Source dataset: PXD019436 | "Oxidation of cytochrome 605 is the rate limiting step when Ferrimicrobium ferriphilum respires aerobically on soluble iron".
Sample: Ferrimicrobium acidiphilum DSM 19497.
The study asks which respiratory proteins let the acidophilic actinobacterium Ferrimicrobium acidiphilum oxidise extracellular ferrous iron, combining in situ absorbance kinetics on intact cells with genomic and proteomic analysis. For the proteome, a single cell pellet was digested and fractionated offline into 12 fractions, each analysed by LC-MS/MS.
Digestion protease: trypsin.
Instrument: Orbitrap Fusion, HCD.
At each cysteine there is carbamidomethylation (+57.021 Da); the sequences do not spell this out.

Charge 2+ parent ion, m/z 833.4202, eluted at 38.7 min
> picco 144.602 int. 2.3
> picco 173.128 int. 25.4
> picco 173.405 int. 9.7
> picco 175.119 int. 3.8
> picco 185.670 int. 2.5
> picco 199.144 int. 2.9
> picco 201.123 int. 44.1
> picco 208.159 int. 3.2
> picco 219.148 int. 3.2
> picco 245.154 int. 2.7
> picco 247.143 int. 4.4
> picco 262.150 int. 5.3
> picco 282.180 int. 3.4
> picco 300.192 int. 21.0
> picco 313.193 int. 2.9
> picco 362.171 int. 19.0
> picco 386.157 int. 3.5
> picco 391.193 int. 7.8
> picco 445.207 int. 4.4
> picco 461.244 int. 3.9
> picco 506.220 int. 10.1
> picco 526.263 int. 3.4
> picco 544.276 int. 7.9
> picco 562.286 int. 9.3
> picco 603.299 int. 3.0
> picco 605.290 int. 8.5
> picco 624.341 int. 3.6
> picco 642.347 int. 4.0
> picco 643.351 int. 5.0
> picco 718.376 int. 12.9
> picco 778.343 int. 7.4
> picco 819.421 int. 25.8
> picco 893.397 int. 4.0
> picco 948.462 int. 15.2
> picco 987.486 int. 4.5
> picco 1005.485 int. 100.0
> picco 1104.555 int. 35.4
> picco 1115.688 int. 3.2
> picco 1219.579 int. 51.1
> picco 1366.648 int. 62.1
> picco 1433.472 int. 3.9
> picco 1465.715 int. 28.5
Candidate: TVVFDVGETLVDESR (prob. 0.99)
Modifications: none | Elemental formula: C72H116N18O27 | Monoisotopic mass: 1664.8257 Da | Explained intensity: 88% | Backbone bonds with an ion: 13 of 14 | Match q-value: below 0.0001 | Protein: Phosphatase (FEAC_25450, A0A0D8FR15) | Location: 14-28 | Protein's organism: Ferrimicrobium acidiphilum | Measured neutral mass: 1664.826 Da | Order not shown by the fragments: T1-V2
What each peak is: 175.119 is y(1), 262.150 is y(2), 391.193 is y(3), 506.220 is y(4), 605.290 is y(5), 819.421 is y(7), 1005.485 is y(9), 1104.555 is y(10), 1219.579 is y(11), 1366.648 is y(12), 1465.715 is y(13), 201.123 is b(2), 300.192 is b(3), 562.286 is b(5), 718.376 is b(7), 948.462 is b(9), 282.180 is b(3)-H2O, 544.276 is b(5)-H2O, 643.351 is b(6)-H2O, 173.128 is a(2), 199.144 is internal VV, 219.148 is internal VF-CO, 247.143 is internal VF, 362.171 is internal VFD